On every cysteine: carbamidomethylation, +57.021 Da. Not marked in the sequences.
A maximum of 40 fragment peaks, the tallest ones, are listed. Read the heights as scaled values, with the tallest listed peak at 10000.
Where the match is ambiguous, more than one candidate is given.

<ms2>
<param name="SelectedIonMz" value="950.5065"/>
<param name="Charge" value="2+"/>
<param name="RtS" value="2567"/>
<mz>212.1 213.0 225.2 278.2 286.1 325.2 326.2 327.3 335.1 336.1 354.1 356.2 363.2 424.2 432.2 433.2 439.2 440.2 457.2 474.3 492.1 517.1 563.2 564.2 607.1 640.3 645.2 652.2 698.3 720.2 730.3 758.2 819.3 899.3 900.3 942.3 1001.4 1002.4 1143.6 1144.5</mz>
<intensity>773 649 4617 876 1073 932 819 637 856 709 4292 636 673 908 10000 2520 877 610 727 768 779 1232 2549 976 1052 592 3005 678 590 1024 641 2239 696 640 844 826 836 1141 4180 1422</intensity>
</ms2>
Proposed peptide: KLNTQLSNPDLIMPGMK [99%]
Modified residues: none; Calculated mass: 1898.9958 Da; Backbone bonds with an ion: 8 of 16; Species: Bacillus subtilis; Precursor neutral mass: 1898.998 Da
Annotated peaks: 278.2: y2 | 335.1: y3 | 432.2: y4 | 563.2: y5 | 1001.4: y9 | 356.2: b3 | 457.2: b4 | 698.3: b6 | 899.3: b8 | 492.1: y9-H2O^2+ | 225.2: b2-NH3 | 439.2: b4-H2O | 433.2: y4 isotope | 564.2: y5 isotope

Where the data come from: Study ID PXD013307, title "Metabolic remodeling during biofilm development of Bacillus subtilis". Sampled organism(s): Bacillus subtilis subsp. subtilis NCIB 3610 = ATCC 6051 = DSM 10. Recorded for this sample: strain: NCIB 3610; material: pellicle biofilm cells; time: 28 h. The digesting enzyme was trypsin. MS2 fragmentation method: HCD. Low-resolution MS/MS; allow 0.5 m/z on fragment masses.